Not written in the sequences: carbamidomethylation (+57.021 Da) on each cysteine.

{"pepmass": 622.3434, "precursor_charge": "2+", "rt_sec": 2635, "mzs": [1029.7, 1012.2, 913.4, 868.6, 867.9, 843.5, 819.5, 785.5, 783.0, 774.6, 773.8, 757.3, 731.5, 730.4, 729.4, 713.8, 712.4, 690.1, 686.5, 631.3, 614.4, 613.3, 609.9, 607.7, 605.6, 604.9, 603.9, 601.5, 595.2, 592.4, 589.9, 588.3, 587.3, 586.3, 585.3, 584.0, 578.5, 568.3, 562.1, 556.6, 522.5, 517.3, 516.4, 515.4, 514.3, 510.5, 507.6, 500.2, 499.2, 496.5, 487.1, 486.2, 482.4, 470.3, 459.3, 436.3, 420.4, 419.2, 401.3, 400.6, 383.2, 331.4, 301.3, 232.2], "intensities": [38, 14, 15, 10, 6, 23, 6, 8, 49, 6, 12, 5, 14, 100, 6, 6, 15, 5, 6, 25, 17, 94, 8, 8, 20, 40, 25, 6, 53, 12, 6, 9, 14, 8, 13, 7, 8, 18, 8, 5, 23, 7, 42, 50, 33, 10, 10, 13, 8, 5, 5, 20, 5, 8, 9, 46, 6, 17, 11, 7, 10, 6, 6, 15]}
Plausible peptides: {"ITWLVN[+0.9840]GQVGR": "95%"}
Mods: deamidation on N6
Formula: C56H90N16O16
Intensity explained: 32%
Cleavages seen: 7 of 10
Precursor neutral mass: 1242.672 Da
Stretches of unproven order: I1-T2, N6-G7, G10-R11
Annotation: 730.4 [y7], 515.4 [y9++], 1029.7 [y9], 514.3 [b4], 631.3 [y6], 843.5 [y8], 232.2 [y2], 913.4 [b8], 731.5 [y7 M+1], 401.3 [b3], 383.2 [b3-H2O], 459.3 [y4], 785.5 [b7], 331.4 [y3], 496.5 [b4-H2O]

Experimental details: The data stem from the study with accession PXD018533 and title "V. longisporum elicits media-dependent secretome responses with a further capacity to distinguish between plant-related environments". Source species: Verticillium longisporum. The sample was digested using trypsin. The peptide ions were fragmented by CID; the mass spectrometer was LTQ Orbitrap Velos. MS2 resolution: low (0.5 m/z tolerance).